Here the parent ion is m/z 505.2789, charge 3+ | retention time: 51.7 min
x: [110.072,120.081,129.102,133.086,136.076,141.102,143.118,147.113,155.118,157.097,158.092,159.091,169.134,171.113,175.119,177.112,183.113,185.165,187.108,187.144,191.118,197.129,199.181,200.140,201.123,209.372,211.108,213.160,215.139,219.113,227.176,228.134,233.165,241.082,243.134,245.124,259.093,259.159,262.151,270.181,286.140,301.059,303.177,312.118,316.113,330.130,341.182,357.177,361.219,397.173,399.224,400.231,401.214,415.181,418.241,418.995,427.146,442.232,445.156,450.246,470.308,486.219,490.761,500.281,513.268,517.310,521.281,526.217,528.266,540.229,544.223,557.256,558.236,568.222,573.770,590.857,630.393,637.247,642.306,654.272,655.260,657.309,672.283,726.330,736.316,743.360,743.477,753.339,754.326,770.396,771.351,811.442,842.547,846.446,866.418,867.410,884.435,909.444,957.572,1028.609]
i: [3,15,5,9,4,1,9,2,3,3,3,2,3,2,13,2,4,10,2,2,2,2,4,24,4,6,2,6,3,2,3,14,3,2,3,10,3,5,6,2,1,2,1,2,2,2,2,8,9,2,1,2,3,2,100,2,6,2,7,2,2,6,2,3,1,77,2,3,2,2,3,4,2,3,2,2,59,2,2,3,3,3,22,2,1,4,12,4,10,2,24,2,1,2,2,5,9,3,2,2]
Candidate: NLEEADVILVGVSR (prob. 99%)
Modifications: none
Elemental formula: C65H112N18O23
Explained intensity: 79%
Bond coverage: 12 of 13
Protein: Putative phosphoenolpyruvate synthase regulatory protein (H16_A2039, Q0KA32)
Location: 137-150
Neutral mass: 1512.815 Da
Fragment assignments: 129.102: int(VG-CO); 157.097: int(VG); 158.092: y1-NH3; 175.119: y1; 185.165: int(VI-CO); 187.108: int(VS); 199.181: int(IL-CO); 200.140: a2; 211.108: b2-NH3; 213.160: int(VI); 215.139: int(LE-CO); 227.176: int(IL); 228.134: b2; 241.082: int(EE-H2O); 243.134: int(LE); 245.124: y2-NH3; 259.093: int(EE); 259.159: y5 2+; 262.151: y2; 270.181: int(LVG); 286.140: int(ADV); 312.118: int(EEA-H2O); 316.113: int(EAD); 330.130: int(EEA); 357.177: b3; 361.219: y3; 399.224: int(ADVI); 400.231: y4-H2O; 401.214: y4-NH3; 415.181: int(EADV); 418.241: y4; 445.156: int(EEAD); 486.219: b4; 500.281: y5-NH3; 517.310: y5; 540.229: b5-NH3; 557.256: b5; 630.393: y6; 654.272: b6-H2O; 655.260: b6-NH3; 672.283: b6; 743.360: a7; 743.477: y7; 753.339: b7-H2O; 754.326: b7-NH3; 771.351: b7; 842.547: y8; 866.418: b8-H2O; 867.410: b8-NH3; 884.435: b8; 957.572: y9; 1028.609: y10

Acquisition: Organism(s): Cupriavidus necator H16. Recorded for this sample: strain: H16 (DSM 428); genome: GCA_000009285.2; material: whole cells; setting: chemostat steady state; medium: minimal medium, ammonium limitation (fructose carbon source); dilution rate: 0.20 per hour. Proteolysis: trypsin. Which instrument and fragmentation? Q Exactive HF and HCD.